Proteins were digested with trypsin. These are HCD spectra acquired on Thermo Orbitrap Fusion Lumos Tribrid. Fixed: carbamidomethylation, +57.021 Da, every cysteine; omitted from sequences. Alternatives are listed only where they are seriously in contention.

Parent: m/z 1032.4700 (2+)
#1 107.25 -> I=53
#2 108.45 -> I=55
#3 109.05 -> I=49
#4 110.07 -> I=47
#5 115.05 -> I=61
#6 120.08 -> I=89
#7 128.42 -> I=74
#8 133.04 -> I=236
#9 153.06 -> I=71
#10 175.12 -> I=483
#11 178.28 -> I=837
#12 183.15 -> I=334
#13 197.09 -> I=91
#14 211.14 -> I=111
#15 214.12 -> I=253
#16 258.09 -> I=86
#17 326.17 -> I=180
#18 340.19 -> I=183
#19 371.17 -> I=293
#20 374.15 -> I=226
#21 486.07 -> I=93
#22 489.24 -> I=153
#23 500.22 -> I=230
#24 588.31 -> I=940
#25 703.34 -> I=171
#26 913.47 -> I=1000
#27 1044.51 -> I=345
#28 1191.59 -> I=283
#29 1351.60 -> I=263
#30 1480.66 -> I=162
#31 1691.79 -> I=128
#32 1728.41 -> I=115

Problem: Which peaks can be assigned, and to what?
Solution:
913.47: y8+
588.31: y5+
175.12: y1+
1044.51: y9+
183.15: PI-CO internal
371.17: CPI internal
1191.59: y10+
1351.60: y11+
214.12: b2+
133.04: Imm-C(cam)
500.22: CPIE internal
374.15: b3+
340.19: PIE internal
326.17: PLD internal
703.34: y6+
1480.66: y12+
489.24: y4+
211.14: PI internal
197.09: b2-NH3+
120.08: Imm-F
258.09: CP internal

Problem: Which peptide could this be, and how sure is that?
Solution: VNCPIECFMPLDVQADR
How sure: almost certain, 99%

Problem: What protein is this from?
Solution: Fibronectin (FN1, P02751), residues 2456 to 2472.

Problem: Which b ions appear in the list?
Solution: b2 and b3.